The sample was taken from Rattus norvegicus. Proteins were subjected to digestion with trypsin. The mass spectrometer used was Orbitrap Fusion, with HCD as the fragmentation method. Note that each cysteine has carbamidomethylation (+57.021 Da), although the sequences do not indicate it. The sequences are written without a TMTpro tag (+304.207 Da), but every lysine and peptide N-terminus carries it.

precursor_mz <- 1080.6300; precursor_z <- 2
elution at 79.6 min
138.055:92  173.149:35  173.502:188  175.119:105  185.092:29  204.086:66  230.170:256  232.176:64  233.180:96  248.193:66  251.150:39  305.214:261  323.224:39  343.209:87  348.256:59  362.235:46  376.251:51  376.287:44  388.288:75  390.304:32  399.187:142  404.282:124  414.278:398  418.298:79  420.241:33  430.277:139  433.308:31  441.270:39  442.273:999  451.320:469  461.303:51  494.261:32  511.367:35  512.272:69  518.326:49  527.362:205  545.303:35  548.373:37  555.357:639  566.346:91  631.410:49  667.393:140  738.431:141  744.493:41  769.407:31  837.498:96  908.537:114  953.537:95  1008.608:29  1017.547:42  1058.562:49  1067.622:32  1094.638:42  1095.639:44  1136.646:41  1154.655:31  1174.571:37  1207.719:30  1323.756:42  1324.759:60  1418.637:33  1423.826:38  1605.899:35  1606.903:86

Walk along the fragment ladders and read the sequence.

Precursor at m/z 1080.6300 and 2+, hence neutral mass 2159.245 Da.

y series from the C-terminal end, starting value H2O + H+ (19.018):
y1 451.320: +432.302 = K(+304.21)
y2 566.346: +115.026 = D
y3 667.393: +101.047 = T
y4 738.431: +71.038 = A
y5 837.498: +99.067 = V
y6 908.537: +71.039 = A
y8 1094.638: +186.101 = a gap that may be S + V (this step gives no order)
y9 1207.719: +113.081 = L/I
y? 1605.899: +398.180 = a stretch of undetermined residues
Step from the last y ion to MH+: 554.35 = a gap that may be H + L/I, after taking off the terminal +304.21 (this step gives no order)

b series, N-terminal residue first, counted from a proton (1.007):
b1 442.273: +441.266 = H with the terminal +304.21
b2 555.357: +113.084 = L/I
b? 953.537: +398.180 = a stretch of undetermined residues
b? 1323.756: +370.219 = a stretch of undetermined residues

What the steps support is HL<gap 398.180>L<gap 186.101>AVATDK; they leave the rest open. Leu and Ile weigh the same, so both are written L.

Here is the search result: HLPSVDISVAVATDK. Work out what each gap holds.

- PSVD: calculated 398.180, observed 398.180
- SV: calculated 186.100, observed 186.101
The peptide's calculated mass is 2159.245 Da.

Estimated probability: 0.99
What each peak is:
451.320 y1
566.346 y2
667.393 y3
738.431 y4
837.498 y5
908.537 y6
1094.638 y8
1207.719 y9
1605.899 y13
442.273 b1
555.357 b2
953.537 b6
1323.756 b10
433.308 y1-H2O
414.278 a1
527.362 a2
185.092 internal-PS
399.187 internal-PSVD
512.272 internal-PSVDI
305.214 intact tag
1095.639 y8 13C
1324.759 b10 13C